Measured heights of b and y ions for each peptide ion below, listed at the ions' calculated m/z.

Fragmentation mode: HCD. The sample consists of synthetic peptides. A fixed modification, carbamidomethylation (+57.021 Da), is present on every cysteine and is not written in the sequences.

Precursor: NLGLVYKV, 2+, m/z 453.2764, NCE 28
1. mz: 118.086, rel_int: 6.0, label: y1
2. mz: 228.134, rel_int: 43.0, label: b2
3. mz: 246.181, rel_int: 31.0, label: y2
4. mz: 285.156, rel_int: 17.0, label: b3
5. mz: 311.202, rel_int: 1.0, label: y5^2+
6. mz: 396.255, rel_int: 2.0, label: y7^2+
7. mz: 398.240, rel_int: 5.0, label: b4
8. mz: 409.245, rel_int: 37.0, label: y3
9. mz: 497.308, rel_int: 2.0, label: b5
10. mz: 508.313, rel_int: 18.0, label: y4
11. mz: 621.397, rel_int: 9.0, label: y5
12. mz: 678.419, rel_int: 100.0, label: y6
13. mz: 791.503, rel_int: 6.0, label: y7

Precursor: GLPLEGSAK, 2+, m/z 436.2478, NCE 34
1. mz: 147.113, rel_int: 17.0, label: y1
2. mz: 171.113, rel_int: 17.0, label: b2
3. mz: 218.150, rel_int: 11.0, label: y2
4. mz: 305.182, rel_int: 8.0, label: y3
5. mz: 351.195, rel_int: 100.0, label: y7^2+
6. mz: 362.203, rel_int: 38.0, label: y4
7. mz: 491.246, rel_int: 82.0, label: y5
8. mz: 604.330, rel_int: 90.0, label: y6
9. mz: 701.383, rel_int: 68.0, label: y7

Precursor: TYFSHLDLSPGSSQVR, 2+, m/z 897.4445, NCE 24
1. mz: 175.119, rel_int: 12.0, label: y1
2. mz: 265.118, rel_int: 14.0, label: b2
3. mz: 274.187, rel_int: 3.0, label: y2
4. mz: 412.187, rel_int: 6.0, label: b3
5. mz: 489.278, rel_int: 4.0, label: y4
6. mz: 499.219, rel_int: 6.0, label: b4
7. mz: 576.310, rel_int: 2.0, label: y5
8. mz: 633.331, rel_int: 4.0, label: y6
9. mz: 636.278, rel_int: 27.0, label: b5
10. mz: 648.339, rel_int: 38.0, label: y12^2+
11. mz: 691.855, rel_int: 32.0, label: y13^2+
12. mz: 730.384, rel_int: 100.0, label: y7
13. mz: 749.362, rel_int: 48.0, label: b6
14. mz: 765.389, rel_int: 47.0, label: y14^2+
15. mz: 817.416, rel_int: 74.0, label: y8
16. mz: 846.921, rel_int: 8.0, label: y15^2+
17. mz: 864.389, rel_int: 37.0, label: b7
18. mz: 930.500, rel_int: 48.0, label: y9
19. mz: 977.473, rel_int: 37.0, label: b8
20. mz: 1045.527, rel_int: 79.0, label: y10
21. mz: 1064.505, rel_int: 41.0, label: b9
22. mz: 1158.611, rel_int: 50.0, label: y11
23. mz: 1161.557, rel_int: 2.0, label: b10
24. mz: 1295.670, rel_int: 12.0, label: y12
25. mz: 1382.702, rel_int: 9.0, label: y13
26. mz: 1529.771, rel_int: 5.0, label: y14
27. mz: 1619.770, rel_int: 3.0, label: b15

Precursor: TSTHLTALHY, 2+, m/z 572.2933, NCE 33
1. mz: 182.081, rel_int: 97.0, label: y1
2. mz: 189.087, rel_int: 28.0, label: b2
3. mz: 319.140, rel_int: 100.0, label: y2
4. mz: 427.194, rel_int: 32.0, label: b4
5. mz: 427.730, rel_int: 50.0, label: y7^2+
6. mz: 478.253, rel_int: 29.0, label: y8^2+
7. mz: 481.756, rel_int: 22.0, label: b9^2+
8. mz: 503.261, rel_int: 8.0, label: y4
9. mz: 521.769, rel_int: 14.0, label: y9^2+
10. mz: 540.278, rel_int: 34.0, label: b5
11. mz: 604.309, rel_int: 50.0, label: y5
12. mz: 641.325, rel_int: 10.0, label: b6
13. mz: 712.362, rel_int: 64.0, label: b7
14. mz: 717.393, rel_int: 53.0, label: y6
15. mz: 825.446, rel_int: 67.0, label: b8
16. mz: 854.452, rel_int: 38.0, label: y7
17. mz: 955.500, rel_int: 33.0, label: y8

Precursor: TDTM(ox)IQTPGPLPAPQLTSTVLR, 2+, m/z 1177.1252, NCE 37
1. mz: 175.119, rel_int: 22.0, label: y1
2. mz: 217.082, rel_int: 24.0, label: b2
3. mz: 288.203, rel_int: 6.0, label: y2
4. mz: 318.130, rel_int: 14.0, label: b3
5. mz: 465.165, rel_int: 28.0, label: b4
6. mz: 575.351, rel_int: 6.0, label: y5
7. mz: 578.249, rel_int: 9.0, label: b5
8. mz: 676.399, rel_int: 11.0, label: y6
9. mz: 773.951, rel_int: 8.0, label: y15^2+
10. mz: 1014.594, rel_int: 41.0, label: y9
11. mz: 1085.631, rel_int: 6.0, label: y10
12. mz: 1182.684, rel_int: 76.0, label: y11
13. mz: 1392.821, rel_int: 19.0, label: y13
14. mz: 1449.842, rel_int: 12.0, label: y14
15. mz: 1546.895, rel_int: 100.0, label: y15
16. mz: 1647.943, rel_int: 12.0, label: y16
17. mz: 1776.001, rel_int: 5.0, label: y17

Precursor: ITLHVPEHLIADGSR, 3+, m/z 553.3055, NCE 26
1. mz: 175.119, rel_int: 7.8, label: y1
2. mz: 215.139, rel_int: 28.9, label: b2
3. mz: 319.172, rel_int: 30.0, label: y3
4. mz: 434.199, rel_int: 22.2, label: y4
5. mz: 434.735, rel_int: 20.0, label: y8^2+
6. mz: 464.256, rel_int: 96.7, label: b8^2+
7. mz: 465.282, rel_int: 10.0, label: b4
8. mz: 505.237, rel_int: 75.5, label: y5
9. mz: 520.798, rel_int: 70.0, label: b9^2+
10. mz: 547.783, rel_int: 65.6, label: y10^2+
11. mz: 564.350, rel_int: 24.4, label: b5
12. mz: 577.340, rel_int: 23.3, label: b10^2+
13. mz: 597.317, rel_int: 52.2, label: y11^2+
14. mz: 618.321, rel_int: 100.0, label: y6
15. mz: 665.847, rel_int: 28.9, label: y12^2+
16. mz: 670.372, rel_int: 8.9, label: b12^2+
17. mz: 722.389, rel_int: 35.5, label: y13^2+
18. mz: 731.405, rel_int: 37.8, label: y7
19. mz: 772.913, rel_int: 18.9, label: y14^2+
20. mz: 790.446, rel_int: 13.3, label: b7
21. mz: 927.505, rel_int: 17.8, label: b8
22. mz: 1094.559, rel_int: 33.3, label: y10

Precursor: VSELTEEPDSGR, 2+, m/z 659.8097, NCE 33
1. mz: 175.119, rel_int: 9.0, label: y1
2. mz: 187.108, rel_int: 18.0, label: b2
3. mz: 232.140, rel_int: 2.0, label: y2
4. mz: 316.150, rel_int: 22.0, label: b3
5. mz: 319.172, rel_int: 42.0, label: y3
6. mz: 429.234, rel_int: 5.0, label: b4
7. mz: 434.199, rel_int: 4.0, label: y4
8. mz: 445.696, rel_int: 1.0, label: y8^2+
9. mz: 530.282, rel_int: 4.0, label: b5
10. mz: 531.252, rel_int: 83.0, label: y5
11. mz: 788.367, rel_int: 2.0, label: b7
12. mz: 789.337, rel_int: 51.0, label: y7
13. mz: 890.385, rel_int: 100.0, label: y8
14. mz: 1003.469, rel_int: 30.0, label: y9
15. mz: 1132.512, rel_int: 12.0, label: y10
16. mz: 1219.544, rel_int: 12.0, label: y11

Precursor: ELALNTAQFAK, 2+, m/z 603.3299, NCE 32
1. mz: 147.113, rel_int: 55.0, label: y1
2. mz: 218.150, rel_int: 21.0, label: y2
3. mz: 243.134, rel_int: 61.0, label: b2
4. mz: 314.171, rel_int: 39.0, label: b3
5. mz: 365.218, rel_int: 29.0, label: y3
6. mz: 493.277, rel_int: 20.0, label: y4
7. mz: 564.314, rel_int: 30.0, label: y5
8. mz: 665.362, rel_int: 56.0, label: y6
9. mz: 713.383, rel_int: 6.0, label: b7
10. mz: 779.405, rel_int: 100.0, label: y7
11. mz: 892.489, rel_int: 37.0, label: y8
12. mz: 963.526, rel_int: 57.0, label: y9

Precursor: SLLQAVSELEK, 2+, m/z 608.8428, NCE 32
1. mz: 147.113, rel_int: 15.0, label: y1
2. mz: 201.123, rel_int: 81.0, label: b2
3. mz: 276.155, rel_int: 8.0, label: y2
4. mz: 314.207, rel_int: 21.0, label: b3
5. mz: 389.239, rel_int: 12.0, label: y3
6. mz: 442.266, rel_int: 5.0, label: b4
7. mz: 452.243, rel_int: 3.0, label: y8^2+
8. mz: 508.785, rel_int: 5.0, label: y9^2+
9. mz: 513.303, rel_int: 5.0, label: b5
10. mz: 518.282, rel_int: 8.0, label: y4
11. mz: 605.314, rel_int: 42.0, label: y5
12. mz: 612.372, rel_int: 1.0, label: b6
13. mz: 704.383, rel_int: 42.0, label: y6
14. mz: 775.420, rel_int: 100.0, label: y7
15. mz: 903.478, rel_int: 54.0, label: y8
16. mz: 1016.562, rel_int: 31.0, label: y9

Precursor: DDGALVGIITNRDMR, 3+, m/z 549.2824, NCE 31
1. mz: 175.119, rel_int: 32.3, label: y1
2. mz: 231.061, rel_int: 35.3, label: b2
3. mz: 288.083, rel_int: 55.9, label: b3
4. mz: 306.159, rel_int: 100.0, label: y2
5. mz: 359.120, rel_int: 29.4, label: b4
6. mz: 472.204, rel_int: 5.9, label: b5
7. mz: 509.777, rel_int: 2.9, label: y8^2+
8. mz: 538.287, rel_int: 82.4, label: y9^2+
9. mz: 587.822, rel_int: 88.2, label: y10^2+
10. mz: 644.364, rel_int: 88.2, label: y11^2+
11. mz: 679.882, rel_int: 17.7, label: y12^2+
12. mz: 708.393, rel_int: 70.6, label: y13^2+

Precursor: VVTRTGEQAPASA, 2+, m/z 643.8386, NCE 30
1. mz: 177.087, rel_int: 18.0, label: y2
2. mz: 199.144, rel_int: 6.0, label: b2
3. mz: 248.124, rel_int: 3.0, label: y3
4. mz: 345.177, rel_int: 58.0, label: y4
5. mz: 416.214, rel_int: 8.0, label: y5
6. mz: 436.235, rel_int: 8.0, label: b8^2+
7. mz: 456.293, rel_int: 3.0, label: b4
8. mz: 471.754, rel_int: 15.0, label: b9^2+
9. mz: 520.280, rel_int: 7.0, label: b10^2+
10. mz: 555.799, rel_int: 4.0, label: b11^2+
11. mz: 599.315, rel_int: 2.0, label: b12^2+
12. mz: 614.362, rel_int: 1.0, label: b6
13. mz: 743.405, rel_int: 8.0, label: b7
14. mz: 871.463, rel_int: 18.0, label: b8
15. mz: 942.500, rel_int: 100.0, label: b9
16. mz: 1088.533, rel_int: 6.0, label: y11
17. mz: 1110.590, rel_int: 12.0, label: b11